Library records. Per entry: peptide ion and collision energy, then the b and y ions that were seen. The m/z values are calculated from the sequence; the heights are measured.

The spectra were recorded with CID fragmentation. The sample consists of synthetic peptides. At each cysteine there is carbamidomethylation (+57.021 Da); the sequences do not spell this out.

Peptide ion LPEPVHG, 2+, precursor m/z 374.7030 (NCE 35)
211.1441	6	b2
213.0982	3	y2
318.1610	100	y6 2+
337.1870	11	b6 2+
340.1867	4	b3
409.2194	8	y4
536.3079	1	b5
538.2620	11	y5
635.3148	11	y6

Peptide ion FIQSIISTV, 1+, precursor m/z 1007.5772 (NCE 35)
389.2183	7	b3
476.2504	7	b4
589.3344	47	b5
619.3661	2	y6
702.4185	100	b6
747.4247	5	y7
789.4505	57	b7
890.4982	90	b8

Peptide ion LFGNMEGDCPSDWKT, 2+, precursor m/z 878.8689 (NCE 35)
248.1605	2	y2
261.1598	3	b2
318.1812	2	b3
432.2242	7	b4
434.2398	36	y3
549.2667	10	y4
563.2646	11	b5
597.7402	1	y10 2+
636.2988	6	y5
663.2605	4	y11 2+
692.3073	13	b6
720.2819	3	y12 2+
733.3515	93	y6
749.3287	31	b7
819.3398	7	b14 2+
822.3268	18	y14 2+
864.3557	22	b8
893.3822	46	y7
1008.4091	29	y8
1024.3862	22	b9
1065.4305	100	y9
1121.4391	2	b10
1194.4731	62	y10
1208.4711	10	b11
1323.4980	73	b12
1325.5137	26	y11
1439.5566	7	y12
1496.5780	32	y13
1509.5773	38	b13

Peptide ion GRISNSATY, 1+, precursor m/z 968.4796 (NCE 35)
283.1288	2	y2
327.2139	9	b3
354.1660	3	y3
414.2459	12	b4
441.1980	2	y4
528.2889	39	b5
555.2409	5	y5
615.3209	30	b6
642.2729	7	y6
686.3580	40	b7
755.3570	6	y7
787.4057	100	b8
911.4581	11	y8

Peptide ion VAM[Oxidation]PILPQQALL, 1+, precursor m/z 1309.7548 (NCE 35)
641.3691	6	b6
669.3930	100	y6
782.4771	28	y7
866.4804	7	b8
895.5612	3	y8
992.6139	51	y9
994.5390	18	b9
1065.5762	41	b10
1139.6493	25	y10
1178.6602	89	b11

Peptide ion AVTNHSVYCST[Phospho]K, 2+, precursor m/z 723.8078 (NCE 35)
272.1605	3	b3
328.1268	3	y2
355.1850	3	b7 2+
386.2034	5	b4
415.1588	9	y3
419.1642	1	y6 2+
436.7167	6	b8 2+
462.6803	5	y7 2+
516.7320	11	b9 2+
523.2623	39	b5
531.2097	14	y8 2+
560.2480	5	b10 2+
575.1895	16	y4
588.2312	23	y9 2+
610.2944	32	b6
638.7550	100	y10 2+
650.7550	12	b11 2+
688.2892	28	y11 2+
709.3628	36	b7
738.2528	47	y5
837.3212	25	y6
872.4261	27	b8
924.3533	45	y7
1032.4568	39	b9
1061.4122	18	y8
1119.4888	11	b10
1175.4551	6	y9
1276.5028	5	y10
1300.5028	7	b11

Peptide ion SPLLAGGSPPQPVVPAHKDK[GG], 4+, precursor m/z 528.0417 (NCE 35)
185.0921	1	b2
298.1761	1	b3
368.8769	28	y9 3+
376.1827	2	y2
405.2169	2	y6 2+
411.2602	5	b4
443.9140	5	y11 3+
454.7511	2	y7 2+
476.2649	58	y12 3+
482.2973	9	b5
504.2776	11	y3
505.2756	4	y13 3+
539.3188	1	b6
543.2899	2	y15 3+
552.8116	100	y9 2+
566.9689	5	y16 3+
578.6614	1	b18 3+
596.3402	3	b7
604.6636	1	y17 3+
616.8409	3	y10 2+
617.0037	2	b19 3+
642.3583	2	y18 3+
665.3673	28	y11 2+
683.3723	23	b8
713.8937	7	y12 2+
780.4250	3	b9
809.4265	2	y6
1005.5364	3	b11

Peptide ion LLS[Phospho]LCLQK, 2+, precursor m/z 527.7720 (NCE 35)
227.1754	27	b2
275.1714	5	y2
388.2554	17	y3
394.1738	12	b3
414.6879	2	y6 2+
471.2299	18	y7 2+
507.2578	3	b4
548.2861	26	y4
661.3702	19	y5
667.2885	4	b5
780.3726	2	b6
828.3685	100	y6
908.4311	4	b7
941.4526	5	y7

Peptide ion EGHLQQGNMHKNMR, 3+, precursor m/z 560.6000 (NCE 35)
306.1594	33	y2
324.1302	17	b3
343.1818	17	y5 2+
408.7020	8	y6 2+
420.2024	17	y3
437.2143	17	b4
494.2342	33	y8 2+
548.2973	58	y4
622.2928	75	y10 2+
630.7988	8	b11 2+
678.8348	100	y11 2+
685.3563	8	y5
687.8202	17	b12 2+
747.3643	8	y12 2+

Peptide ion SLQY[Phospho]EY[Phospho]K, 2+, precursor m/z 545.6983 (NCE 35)
201.1234	15	b2
329.1819	11	b3
381.6110	3	y4 2+
390.1425	16	y2
445.6403	100	y5 2+
502.1823	14	y6 2+
519.1851	20	y3
572.2116	7	b4
701.2542	7	b5
762.2147	74	y4
890.2733	10	y5
944.2839	11	b6

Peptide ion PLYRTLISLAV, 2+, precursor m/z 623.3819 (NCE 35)
189.1234	2	y2
211.1441	2	b2
302.2074	3	y3
372.7238	2	b6 2+
389.2395	6	y4
429.2658	7	b7 2+
472.7818	14	b8 2+
502.3235	5	y5
518.3135	2	y9 2+
529.3239	34	b9 2+
530.3085	6	b4
564.8424	100	b10 2+
574.8555	6	y10 2+
615.4076	3	y6
744.4403	8	b6
857.5244	32	b7
944.5564	11	b8
1035.6198	3	y9
1057.6405	12	b9
1128.6776	4	b10

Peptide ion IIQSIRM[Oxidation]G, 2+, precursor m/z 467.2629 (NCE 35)
223.0747	6	y2
227.1754	37	b2
354.1789	55	y6 2+
355.2340	29	b3
356.2292	7	b6 2+
379.1758	43	y3
410.7209	11	y7 2+
429.7469	22	b7 2+
442.2660	18	b4
492.2599	23	y4
555.3501	12	b5
579.2919	67	y5
707.3505	100	y6
711.4512	6	b6
820.4346	5	y7

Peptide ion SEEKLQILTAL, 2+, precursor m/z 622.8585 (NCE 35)
203.1390	13	y2
217.0819	3	b2
304.1867	22	y3
346.1245	4	b3
417.2708	30	y4
471.2687	4	b8 2+
474.2195	16	b4
521.7926	30	b9 2+
530.3548	30	y5
557.3112	100	b10 2+
579.3425	5	y10 2+
587.3035	12	b5
658.4134	8	y6
715.3621	29	b6
771.4974	6	y7
828.4462	42	b7
899.5924	4	y8
941.5302	62	b8
1028.6350	8	y9
1042.5779	30	b9
1113.6150	5	b10

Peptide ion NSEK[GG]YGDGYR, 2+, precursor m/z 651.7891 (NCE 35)
202.0822	4	b2
331.1248	9	b3
338.1823	5	y2
395.2037	28	y3
483.2016	1	b8 2+
486.7303	8	y7 2+
510.2307	15	y4
551.2516	17	y8 2+
567.2521	64	y5
573.2627	22	b4
594.7676	100	y9 2+
730.3155	82	y6
736.3260	20	b5
793.3475	9	b6
908.3745	16	b7
965.3959	3	b8
972.4534	30	y7
1101.4960	7	y8
1128.4592	4	b9